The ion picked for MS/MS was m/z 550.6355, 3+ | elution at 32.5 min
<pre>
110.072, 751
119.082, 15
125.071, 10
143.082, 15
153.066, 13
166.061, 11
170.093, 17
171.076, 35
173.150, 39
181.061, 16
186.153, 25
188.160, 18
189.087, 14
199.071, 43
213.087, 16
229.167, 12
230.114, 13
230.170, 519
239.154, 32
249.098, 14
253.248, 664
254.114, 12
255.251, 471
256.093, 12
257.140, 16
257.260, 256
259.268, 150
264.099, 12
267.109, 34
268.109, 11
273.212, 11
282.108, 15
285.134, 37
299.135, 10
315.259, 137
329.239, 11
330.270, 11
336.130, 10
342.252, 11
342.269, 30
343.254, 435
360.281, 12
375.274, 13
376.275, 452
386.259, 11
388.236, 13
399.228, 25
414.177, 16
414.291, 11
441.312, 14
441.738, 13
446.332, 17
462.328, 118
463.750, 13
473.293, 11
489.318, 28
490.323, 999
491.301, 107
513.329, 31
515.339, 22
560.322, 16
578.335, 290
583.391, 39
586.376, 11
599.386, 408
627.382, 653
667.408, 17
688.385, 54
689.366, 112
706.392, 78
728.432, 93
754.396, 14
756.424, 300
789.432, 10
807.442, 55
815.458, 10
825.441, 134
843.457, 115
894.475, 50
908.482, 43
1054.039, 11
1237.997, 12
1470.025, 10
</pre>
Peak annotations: 376.275 y1 +K(+229.16), 491.301 y2 +D, 578.335 y3 +S, 706.392 y4 +Q, 807.442 y5 +T, 894.475 y6 +S, 343.254 b1 +(+229.16)-I, 490.323 b2 +F, 627.382 b3 +H, 756.424 b4 +E, 843.457 b5 +S, 473.293 y2-18, 560.322 y3-18, 688.385 y4-18, 689.366 y4-17, 789.432 y5-18, 825.441 b5-18, 463.750 b6-18^2, 315.259 a1, 462.328 a2, 599.386 a3, 728.432 a4, 815.458 a5, 171.076 int ST-18, 189.087 int ST, 230.114 int TQ, 249.098 int HE-18, 257.140 int FH-28, 267.109 int HE, 285.134 int FH, 414.177 int FHE, 110.072 immonium H, 230.170 tag ion
Proposed sequence: (+229.16)-IFHESTQSDK(+229.16)
Estimated confidence: 99%
Mods: a TMT 6/10/11-plex tag on the N-terminus and a TMT 6/10/11-plex tag on K10 | Precursor error: +1.2 ppm | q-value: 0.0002 | Organism: Pisum sativum | Measured neutral mass: 1648.885 Da | Stretches of unproven order: none

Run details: The sample material stems from Lathyrus oleraceus subsp. oleraceus. Conditions of this sample: material: seed protein isolate. For digestion, trypsin was used. Data acquired on Q Exactive.